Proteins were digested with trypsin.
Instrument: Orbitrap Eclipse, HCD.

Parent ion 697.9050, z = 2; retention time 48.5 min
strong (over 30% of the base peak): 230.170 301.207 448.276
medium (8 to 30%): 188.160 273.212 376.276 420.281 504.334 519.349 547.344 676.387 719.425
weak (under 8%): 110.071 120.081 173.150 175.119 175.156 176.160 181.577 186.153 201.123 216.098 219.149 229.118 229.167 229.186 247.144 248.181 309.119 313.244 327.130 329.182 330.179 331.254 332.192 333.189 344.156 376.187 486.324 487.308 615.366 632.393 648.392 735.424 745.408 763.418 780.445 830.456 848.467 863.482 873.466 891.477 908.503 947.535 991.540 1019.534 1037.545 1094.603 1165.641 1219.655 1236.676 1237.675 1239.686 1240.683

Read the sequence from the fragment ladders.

With a charge of 2+, the precursor at m/z 697.9050 amounts to 1393.795 Da as a neutral molecule.

Stepping through the y ions from the C-terminus, beginning from water plus a proton (19.018):
y1 376.276: +357.258 = K(+229.16)
y2 504.334: +128.058 = Q
y3 632.393: +128.059 = Q
y4 719.425: +87.032 = S
y5 848.467: +129.042 = E
y6 947.535: +99.068 = V
y7 1094.603: +147.068 = F
The whole peptide (MH+) lies 300.20 above the last y ion, matching A with the terminal +229.16

We read the b series from the N-terminus, starting from a proton (1.007):
b1 301.207: +300.200 = A with the terminal +229.16
b2 448.276: +147.069 = F
b3 547.344: +99.068 = V
b4 676.387: +129.043 = E
b5 763.418: +87.031 = S
b6 891.477: +128.059 = Q
b7 1019.534: +128.057 = Q
Interval from the last b ion to the full peptide (MH+ less H2O): 357.26 = K(+229.16)

It matches [+229.1629]-AFVESQQK[+229.1629], which is 1393.797 Da by calculation.

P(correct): 99%
Fragment ions: 120.081 [imm F], 201.123 [int. VE-CO], 216.098 [int. SQ], 219.149 [int. FV-CO], 229.118 [int. VE], 230.170 [intact tag], 247.144 [int. FV], 273.212 [a1], 301.207 [b1], 344.156 [int. SQQ], 376.187 [int. FVE], 376.276 [y1], 420.281 [a2], 448.276 [b2], 486.324 [y2-H2O], 487.308 [y2-NH3], 504.334 [y2], 519.349 [a3], 547.344 [b3], 615.366 [y3-NH3], 632.393 [y3], 648.392 [a4], 676.387 [b4], 719.425 [y4], 735.424 [a5], 745.408 [b5-H2O], 763.418 [b5], 830.456 [y5-H2O], 848.467 [y5], 863.482 [a6], 873.466 [b6-H2O], 891.477 [b6], 947.535 [y6], 991.540 [a7], 1019.534 [b7], 1094.603 [y7]